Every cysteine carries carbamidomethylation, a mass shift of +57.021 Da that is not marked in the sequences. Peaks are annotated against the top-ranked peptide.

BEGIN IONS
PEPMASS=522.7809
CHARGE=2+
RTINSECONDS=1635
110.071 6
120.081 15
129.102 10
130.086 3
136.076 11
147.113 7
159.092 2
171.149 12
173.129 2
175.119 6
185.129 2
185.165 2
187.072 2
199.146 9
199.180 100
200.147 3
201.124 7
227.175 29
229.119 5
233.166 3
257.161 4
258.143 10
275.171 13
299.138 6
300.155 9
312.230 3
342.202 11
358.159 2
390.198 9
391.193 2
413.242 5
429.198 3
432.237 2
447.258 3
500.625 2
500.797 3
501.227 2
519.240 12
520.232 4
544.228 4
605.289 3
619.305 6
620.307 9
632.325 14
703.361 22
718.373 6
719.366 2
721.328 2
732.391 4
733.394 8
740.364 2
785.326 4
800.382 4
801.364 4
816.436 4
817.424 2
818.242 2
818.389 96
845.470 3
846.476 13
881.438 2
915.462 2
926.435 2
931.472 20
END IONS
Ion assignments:
147.113 → y1 +K
275.171 → y2 +Q
390.198 → y3 +D
519.240 → y4 +E
632.325 → y5 +L
703.361 → y6 +A
818.389 → y7 +D
931.472 → y8 +L
227.175 → b2 +LL
342.202 → b3 +D
413.242 → b4 +A
129.102 → y1-H2O
130.086 → y1-NH3
257.161 → y2-H2O
258.143 → y2-NH3
501.227 → y4-H2O
800.382 → y7-H2O
801.364 → y7-NH3
199.180 → a2
185.129 → internal AL
187.072 → internal DA
201.124 → internal LD-CO
229.119 → internal LD
300.155 → internal LDA
358.159 → internal LED
429.198 → internal DALE
Sequence: LLDALEDQK
Conf.: 0.99
Elemental formula: C45H77N11O17; Monoisotopic mass: 1043.5499 Da; Intensity explained: 69%; Bond coverage: 8 of 8; Precursor neutral mass: 1043.547 Da; Order not shown by the fragments: none

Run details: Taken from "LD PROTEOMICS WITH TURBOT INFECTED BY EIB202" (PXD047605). Sample species: Scophthalmus maximus. Experimental condition: material: liver lipid droplets; time: 48 hours post-injection; treatment: PBS injection (control). Proteolysis: trypsin. Instrument and fragmentation method: Q Exactive HF, HCD.